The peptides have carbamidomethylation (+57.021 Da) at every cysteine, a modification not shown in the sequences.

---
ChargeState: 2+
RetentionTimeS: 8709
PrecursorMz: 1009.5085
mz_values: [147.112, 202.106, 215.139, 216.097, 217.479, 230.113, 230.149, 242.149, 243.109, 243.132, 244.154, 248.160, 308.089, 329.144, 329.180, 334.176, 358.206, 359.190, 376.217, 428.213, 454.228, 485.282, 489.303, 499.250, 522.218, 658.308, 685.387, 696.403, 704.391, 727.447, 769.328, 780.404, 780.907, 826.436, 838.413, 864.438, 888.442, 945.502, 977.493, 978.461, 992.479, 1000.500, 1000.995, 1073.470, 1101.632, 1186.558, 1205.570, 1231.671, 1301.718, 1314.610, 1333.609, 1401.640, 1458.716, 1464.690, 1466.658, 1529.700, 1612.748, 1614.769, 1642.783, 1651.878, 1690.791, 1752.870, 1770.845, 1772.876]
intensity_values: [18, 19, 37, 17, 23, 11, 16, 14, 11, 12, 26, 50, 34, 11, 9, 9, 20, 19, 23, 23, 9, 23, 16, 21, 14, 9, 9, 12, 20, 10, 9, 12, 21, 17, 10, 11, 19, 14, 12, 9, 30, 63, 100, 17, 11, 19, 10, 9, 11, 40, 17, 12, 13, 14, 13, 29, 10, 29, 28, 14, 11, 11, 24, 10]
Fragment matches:
y1 147.112
a2 215.139
int. QS 216.097
int. QT 230.113
y2-H2O 230.149
int. LQ 242.149
b2 243.132
y2 248.160
int. LQS 329.180
y3-H2O 358.206
y3-NH3 359.190
y3 376.217
int. RLQS 485.282
y4 489.303
y6 704.391
y13^2 780.404
y13^2+i 780.907
y15^2 888.442
precursor-H2O^2 1000.500
precursor-NH3^2 1000.995
b9 1073.470
y9 1101.632
b10 1186.558
y11 1301.718
b11 1314.610
b12 1401.640
b13 1529.700
b14 1642.783
b15 1770.845
Interpretation: ELTDEEAERLQSQLQTK - confident
Modifications: none
Molecular formula: C83H140N24O34
Precursor error: +3.0 ppm
Explained intensity: 58%
Bond coverage: 12 of 16
Protein: Nuclear migration protein nudC (nudc, Q7ZVD2)
Organism: Danio rerio
Measured neutral mass: 2017.002 Da
Order not shown by the fragments: E1-L2, T3-D4, A7-E8

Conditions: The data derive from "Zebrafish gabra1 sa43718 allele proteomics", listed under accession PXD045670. Taxonomy: Danio rerio. The proteins had been digested by trypsin. Spectra were acquired on Q Exactive.